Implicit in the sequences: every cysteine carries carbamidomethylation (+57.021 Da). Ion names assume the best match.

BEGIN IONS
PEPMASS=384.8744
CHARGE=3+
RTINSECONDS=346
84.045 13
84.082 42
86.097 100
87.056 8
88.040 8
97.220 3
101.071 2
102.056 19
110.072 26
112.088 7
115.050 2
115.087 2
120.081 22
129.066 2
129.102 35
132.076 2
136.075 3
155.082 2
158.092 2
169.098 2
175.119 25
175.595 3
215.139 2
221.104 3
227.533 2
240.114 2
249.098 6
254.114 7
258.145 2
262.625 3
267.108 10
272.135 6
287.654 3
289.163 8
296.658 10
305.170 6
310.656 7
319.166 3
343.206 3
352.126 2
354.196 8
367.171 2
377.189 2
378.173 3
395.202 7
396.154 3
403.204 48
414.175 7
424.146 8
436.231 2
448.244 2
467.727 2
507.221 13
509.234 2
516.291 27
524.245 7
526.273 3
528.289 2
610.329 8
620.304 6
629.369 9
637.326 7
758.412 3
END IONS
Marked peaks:
- y1, 175.119
- y2, 289.163
- y3, 403.204
- y4, 516.291
- y5, 629.369
- y6, 758.412
- y7^2, 448.244
- b2, 258.145
- b3, 395.202
- b4, 524.245
- b4^2, 262.625
- b5, 637.326
- b5^2, 319.166
- y1-NH3, 158.092
- y2-NH3, 272.135
- b3-H2O, 377.189
- b3-NH3, 378.173
- b4-NH3, 507.221
- b4-NH3^2, 254.114
- b5-NH3, 620.304
- b5-NH3^2, 310.656
- int EH-H2O, 249.098
- int EH, 267.108
- int EHE, 396.154
- int EHEL, 509.234
- imm. E-H2O, 84.045
- imm. K-NH3, 84.082
- imm. L/I, 86.097
- imm. N, 87.056
- imm. E, 102.056
- imm. H, 110.072
- imm. R-NH3, 112.088
Interpretation: KEHELINNR [0.99]
Modifications: none | Chemical formula: C48H81N17O16 | Bonds covered: 7 of 8 | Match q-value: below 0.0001 | Source protein: Cyclic nucleotide-binding domain protein (MXAN_6248, Q1CYZ6) | Residues the ladder does not order: K1-E2

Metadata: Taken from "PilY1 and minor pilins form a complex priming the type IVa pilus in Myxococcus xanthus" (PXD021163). Sample origin: Myxococcus xanthus DK 1622. Experimental condition: strain: DK1622 derivative. Protein cleavage by trypsin. Instrument = Q Exactive.